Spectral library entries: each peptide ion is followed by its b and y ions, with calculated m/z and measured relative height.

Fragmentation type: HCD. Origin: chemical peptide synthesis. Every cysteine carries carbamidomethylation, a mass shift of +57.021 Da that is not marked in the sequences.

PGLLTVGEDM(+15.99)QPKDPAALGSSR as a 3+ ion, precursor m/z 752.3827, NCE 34
155.0815 82 b2
175.1190 26 y1
262.1510 6 y2
268.1656 91 b3
381.2496 14 b4
406.2045 18 y4
482.2973 3 b5
519.2885 9 y5
549.7988 11 y11^2
590.3256 6 y6
661.3628 6 y7
687.3457 15 y13^2
758.4155 100 y8
837.8912 22 y16^2
873.4424 19 y9
882.4567 7 b9
887.4254 16 y17^2
937.9493 18 y18^2
994.4913 10 y19^2
1001.5374 5 y10
1079.5441 6 y21^2
1098.5902 36 y11

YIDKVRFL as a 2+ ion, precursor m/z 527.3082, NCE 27
132.1019 1 y1
277.1547 16 b2
279.1703 2 y2
331.7210 4 y5^2
388.2267 4 b6^2
389.2345 21 y6^2
392.1816 7 b3
435.2714 9 y3
445.7766 20 y7^2
461.7609 6 b7^2
520.2766 2 b4
534.3398 19 y4
619.3450 3 b5
662.4348 16 y5
775.4461 2 b6
777.4617 100 y6
890.5458 7 y7

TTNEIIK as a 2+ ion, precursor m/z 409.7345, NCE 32
147.1128 100 y1
203.1026 39 b2
260.1969 73 y2
373.2809 23 y3
446.1881 7 b4
502.3235 7 y4
616.3665 59 y5
717.4141 56 y6

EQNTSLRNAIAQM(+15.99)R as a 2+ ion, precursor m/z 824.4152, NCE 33
175.1190 100 y1
258.1085 24 b2
372.1514 13 b3
450.2129 13 y3
521.2501 25 y4
663.8417 16 b12^2
759.8939 49 y13^2
819.4141 20 y7
829.4163 19 b7
943.4592 14 b8
1014.4963 24 b9
1127.5803 49 b10
1198.6174 52 b11
1326.6760 31 b12
1473.7114 13 b13

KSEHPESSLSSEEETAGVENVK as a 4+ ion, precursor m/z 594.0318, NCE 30
147.1128 23 y1
173.0921 4 b3^2
360.2242 12 y3
409.2243 4 y8^2
482.2358 22 b4
489.2667 21 y4
498.2433 7 b9^2
541.7593 23 b10^2
585.2753 22 b11^2
588.3351 8 y5
645.3566 100 y6
649.7966 37 b12^2
714.3179 62 b13^2
716.3937 43 y7
778.8392 18 b14^2
893.3923 5 b17^2
946.4840 12 y9
995.4792 5 b9